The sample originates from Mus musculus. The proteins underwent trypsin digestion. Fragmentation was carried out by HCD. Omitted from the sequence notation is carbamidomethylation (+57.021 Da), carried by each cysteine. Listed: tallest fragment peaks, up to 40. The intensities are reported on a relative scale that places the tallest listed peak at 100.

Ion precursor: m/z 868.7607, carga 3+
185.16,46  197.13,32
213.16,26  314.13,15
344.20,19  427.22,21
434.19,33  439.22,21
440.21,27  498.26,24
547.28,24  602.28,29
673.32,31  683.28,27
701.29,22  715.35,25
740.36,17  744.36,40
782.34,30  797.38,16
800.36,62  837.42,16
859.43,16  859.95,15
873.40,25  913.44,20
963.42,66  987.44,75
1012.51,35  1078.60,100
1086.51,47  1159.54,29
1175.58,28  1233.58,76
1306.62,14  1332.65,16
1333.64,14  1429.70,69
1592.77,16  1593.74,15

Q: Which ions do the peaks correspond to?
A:
439.22 → y3 +YEK
602.28 → y4 +Y
673.32 → y5 +A
744.36 → y6 +A
873.40 → y7 +E
987.44 → y8 +N
1086.51 → y9 +V
1233.58 → y10 +F
1332.65 → y11 +V
1429.70 → y12 +P
715.35 → y12++
1592.77 → y13 +Y
213.16 → b2 +VI
913.44 → b9
1012.51 → b10 +V
1175.58 → b11 +Y
837.42 → y14-H2O++
185.16 → a2
197.13 → internal PV
344.20 → internal PVF
440.21 → internal PLGGD

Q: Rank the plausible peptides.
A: VIPLGGDCTVYPVFVNEAAYYEK 0.99